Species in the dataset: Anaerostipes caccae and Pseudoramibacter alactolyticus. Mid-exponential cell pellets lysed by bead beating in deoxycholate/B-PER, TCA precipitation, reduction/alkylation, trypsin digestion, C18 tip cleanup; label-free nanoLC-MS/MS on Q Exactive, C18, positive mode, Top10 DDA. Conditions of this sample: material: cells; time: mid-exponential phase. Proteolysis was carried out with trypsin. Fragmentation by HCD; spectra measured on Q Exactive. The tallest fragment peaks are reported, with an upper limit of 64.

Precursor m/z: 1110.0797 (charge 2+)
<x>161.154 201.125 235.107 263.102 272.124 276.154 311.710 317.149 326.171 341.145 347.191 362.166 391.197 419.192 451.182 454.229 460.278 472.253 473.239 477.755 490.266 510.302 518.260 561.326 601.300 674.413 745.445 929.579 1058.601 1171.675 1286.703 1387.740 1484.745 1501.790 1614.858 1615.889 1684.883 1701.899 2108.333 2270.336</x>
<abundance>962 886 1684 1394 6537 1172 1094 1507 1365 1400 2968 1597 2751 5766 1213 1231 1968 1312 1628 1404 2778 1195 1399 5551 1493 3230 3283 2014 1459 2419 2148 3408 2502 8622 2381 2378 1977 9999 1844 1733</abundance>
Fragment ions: int. SI 201.125 | int. DF-CO 235.107 | int. DF 263.102 | b3 272.124 | y2 276.154 | y3 347.191 | a4 391.197 | b4 419.192 | y4 460.278 | a5 490.266 | b5 518.260 | y5 561.326 | y6 674.413 | y7 745.445 | y9 929.579 | y11 1171.675 | y12 1286.703 | y13 1387.740 | y14-NH3 1484.745 | y14 1501.790 | y15 1614.858 | y16-NH3 1684.883 | y16 1701.899
Possible peptides:
  GVDFVSINTDNQALALTLAEK - confident, 99%
PTMs: none
Chemical formula: C97H159N25O34
Share of listed intensity explained: 76%
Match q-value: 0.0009
From protein: Cell division protein FtsZ (ftsZ, E6MGC4)
Taxon: Pseudoramibacter alactolyticus
Order not shown by the fragments: G1-D3, N11-Q12, A13-L14, E20-K21